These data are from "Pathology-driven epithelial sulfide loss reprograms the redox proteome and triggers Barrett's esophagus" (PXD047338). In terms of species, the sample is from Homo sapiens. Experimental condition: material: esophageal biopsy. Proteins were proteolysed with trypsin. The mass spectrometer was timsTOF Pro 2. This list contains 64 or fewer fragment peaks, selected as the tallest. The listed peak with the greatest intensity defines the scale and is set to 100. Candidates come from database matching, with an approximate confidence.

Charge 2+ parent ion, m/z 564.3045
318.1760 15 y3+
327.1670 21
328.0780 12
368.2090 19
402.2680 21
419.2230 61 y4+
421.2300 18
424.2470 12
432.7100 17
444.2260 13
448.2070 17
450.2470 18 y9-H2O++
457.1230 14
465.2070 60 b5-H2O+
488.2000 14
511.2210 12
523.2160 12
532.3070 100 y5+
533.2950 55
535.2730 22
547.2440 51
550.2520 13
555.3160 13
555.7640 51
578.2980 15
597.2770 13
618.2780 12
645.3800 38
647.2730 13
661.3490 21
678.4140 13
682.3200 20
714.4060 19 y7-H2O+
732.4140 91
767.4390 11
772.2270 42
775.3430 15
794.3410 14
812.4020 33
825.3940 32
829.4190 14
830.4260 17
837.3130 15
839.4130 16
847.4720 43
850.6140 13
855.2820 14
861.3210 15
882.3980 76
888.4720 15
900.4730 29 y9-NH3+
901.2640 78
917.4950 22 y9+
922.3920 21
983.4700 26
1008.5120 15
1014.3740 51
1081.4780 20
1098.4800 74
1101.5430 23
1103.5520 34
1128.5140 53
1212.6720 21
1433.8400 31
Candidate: [Gln->pyro-Glu]-QVANSIITGNK
Match confidence: 0.99
Lower-ranked matches: -
Modified residues: cyclisation to pyroglutamate on the N-terminus
Elemental formula: C48H82N14O17
Explained intensity: 18%
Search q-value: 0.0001
Source protein: Transmembrane protease serine 11B (TMPRSS11B, Q86T26)
Location: 174-184
Species: Homo sapiens
Precursor neutral mass: 1126.594 Da